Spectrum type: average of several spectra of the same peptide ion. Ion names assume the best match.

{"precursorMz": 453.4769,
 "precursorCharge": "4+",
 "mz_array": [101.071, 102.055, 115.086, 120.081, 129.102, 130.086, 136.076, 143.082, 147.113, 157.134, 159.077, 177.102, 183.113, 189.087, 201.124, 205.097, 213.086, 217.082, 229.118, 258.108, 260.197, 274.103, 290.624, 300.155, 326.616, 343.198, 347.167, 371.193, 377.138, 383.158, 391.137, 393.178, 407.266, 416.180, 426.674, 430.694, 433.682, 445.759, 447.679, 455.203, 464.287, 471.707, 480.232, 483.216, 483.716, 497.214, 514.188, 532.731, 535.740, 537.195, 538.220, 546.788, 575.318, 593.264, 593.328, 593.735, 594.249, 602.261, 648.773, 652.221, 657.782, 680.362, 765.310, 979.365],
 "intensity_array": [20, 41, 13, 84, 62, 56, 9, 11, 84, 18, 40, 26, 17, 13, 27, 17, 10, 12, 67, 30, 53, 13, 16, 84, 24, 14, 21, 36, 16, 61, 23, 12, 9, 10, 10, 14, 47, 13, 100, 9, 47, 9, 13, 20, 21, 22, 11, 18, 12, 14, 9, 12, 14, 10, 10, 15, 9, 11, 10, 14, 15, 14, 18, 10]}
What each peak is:
- y1, 147.113
- y2, 260.197
- y3, 407.266
- y4, 464.287
- y5, 593.328
- y6, 680.362
- b2, 229.118
- b3, 300.155
- b4, 371.193
- y1-18, 129.102
- y1-17, 130.086
- y5-18, 575.318
- a2, 201.124
- a4, 343.198
- int. DAA, 258.108
- int. SEG, 274.103
- int. AFQ, 347.167
- imm(Q), 101.071
- imm(E), 102.055
- imm(F), 120.081
Interpretation: IDAAFQDEVAASEGFLK
Confidence: almost certain
Modified residues: none
Molecular formula: C81H123N19O28
Intensity explained: 49%
Species: Escherichia coli

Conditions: Sample from Escherichia coli. Fragmentation type: HCD.